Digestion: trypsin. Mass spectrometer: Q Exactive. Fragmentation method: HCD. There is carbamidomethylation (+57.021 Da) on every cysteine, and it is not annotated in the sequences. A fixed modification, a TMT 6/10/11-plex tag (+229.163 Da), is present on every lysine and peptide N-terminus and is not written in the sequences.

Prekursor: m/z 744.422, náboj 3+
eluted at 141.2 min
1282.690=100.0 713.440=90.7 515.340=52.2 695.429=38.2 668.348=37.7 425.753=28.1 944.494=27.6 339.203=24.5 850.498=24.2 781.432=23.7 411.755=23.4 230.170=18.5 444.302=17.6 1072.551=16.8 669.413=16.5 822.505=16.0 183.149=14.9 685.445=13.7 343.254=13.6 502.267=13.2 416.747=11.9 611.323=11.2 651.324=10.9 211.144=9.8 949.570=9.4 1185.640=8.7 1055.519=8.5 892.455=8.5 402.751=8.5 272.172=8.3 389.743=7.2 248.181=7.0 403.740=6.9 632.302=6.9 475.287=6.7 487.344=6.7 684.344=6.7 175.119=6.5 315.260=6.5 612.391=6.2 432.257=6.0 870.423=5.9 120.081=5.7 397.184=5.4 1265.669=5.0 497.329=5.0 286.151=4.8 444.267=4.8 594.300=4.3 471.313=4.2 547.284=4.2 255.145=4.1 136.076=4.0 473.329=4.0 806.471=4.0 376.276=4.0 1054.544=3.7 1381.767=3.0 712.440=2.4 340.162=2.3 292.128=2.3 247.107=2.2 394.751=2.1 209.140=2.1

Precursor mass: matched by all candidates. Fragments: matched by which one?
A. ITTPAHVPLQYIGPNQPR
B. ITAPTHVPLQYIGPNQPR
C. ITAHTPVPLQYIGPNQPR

(B)
Matched b and y ions by option: 17 for A, 19 for B and 17 for C.

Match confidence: 99%
Annotation: {"y1": 175.119, "y2": 272.172, "y5": 611.323, "y6": 668.348, "y7": 781.432, "y8": 944.494, "y9": 1072.551, "y10": 1185.640, "y11": 1282.690, "y12": 1381.767, "b1": 343.254, "b2": 444.302, "b3": 515.340, "b4": 612.391, "b5": 713.440, "b6": 850.498, "b6++": 425.753, "b7": 949.570, "b7++": 475.287, "y2-NH3": 255.145, "y5-NH3": 594.300, "y6-NH3": 651.324, "y9-NH3": 1055.519, "y11-NH3": 1265.669, "b3-H2O": 497.329, "b5-H2O": 695.429, "b6-H2O++": 416.747, "a1": 315.260, "a3": 487.344, "a5": 685.445, "a6": 822.505, "internal PL-CO": 183.149, "internal PL": 211.144, "internal QY": 292.128, "internal PLQ": 339.203, "internal PNQ": 340.162, "internal GPNQ": 397.184, "internal PLQY": 502.267, "Imm-Y": 136.076, "tag ion": 230.170}